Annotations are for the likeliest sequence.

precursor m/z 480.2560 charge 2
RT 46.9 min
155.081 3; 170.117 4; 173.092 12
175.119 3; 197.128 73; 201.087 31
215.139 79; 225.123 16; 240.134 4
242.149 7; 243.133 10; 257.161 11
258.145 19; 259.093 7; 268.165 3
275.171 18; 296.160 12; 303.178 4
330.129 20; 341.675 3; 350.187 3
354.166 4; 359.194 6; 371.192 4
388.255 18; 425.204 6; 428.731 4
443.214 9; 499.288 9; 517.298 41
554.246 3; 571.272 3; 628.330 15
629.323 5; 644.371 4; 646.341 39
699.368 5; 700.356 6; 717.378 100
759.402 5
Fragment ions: 275.171 (y2), 388.255 (y3), 517.298 (y4), 646.341 (y5), 717.378 (y6), 359.194 (y6^2+), 243.133 (b2), 443.214 (b4), 257.161 (y2-H2O), 258.145 (y2-NH3), 499.288 (y4-H2O), 628.330 (y5-H2O), 699.368 (y6-H2O), 700.356 (y6-NH3), 350.187 (y6-H2O^2+), 225.123 (b2-H2O), 296.160 (b3-H2O), 425.204 (b4-H2O), 554.246 (b5-H2O), 215.139 (a2), 173.092 (int. AE-CO), 201.087 (int. AE), 242.149 (int. LQ), 259.093 (int. EE), 330.129 (int. AEE), 371.192 (int. ELQ)
Candidate: EIAEELQK [very strong]
PTMs: none
Formula: C41H70N10O16
Calculated mass: 958.4971 Da
Error: +0.3 ppm
Bonds covered: 5 of 7
Protein's organism: Aquifex aeolicus
Precursor neutral mass: 958.497 Da
Order not fixed by the main ion series: E1-I2, Q7-K8

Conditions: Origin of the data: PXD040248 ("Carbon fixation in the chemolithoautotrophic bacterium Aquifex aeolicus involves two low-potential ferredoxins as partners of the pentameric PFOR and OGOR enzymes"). Species sampled: Aquifex aeolicus. Sample details: strain: VF5; material: cells; medium: SME mineral medium with thiosulfate under H2/CO2; time: late exponential phase; extract: total protein extract (5% SDS), S-Trap digestion. Enzyme used for proteolysis: trypsin. Instrument = Q Exactive; fragmentation = HCD.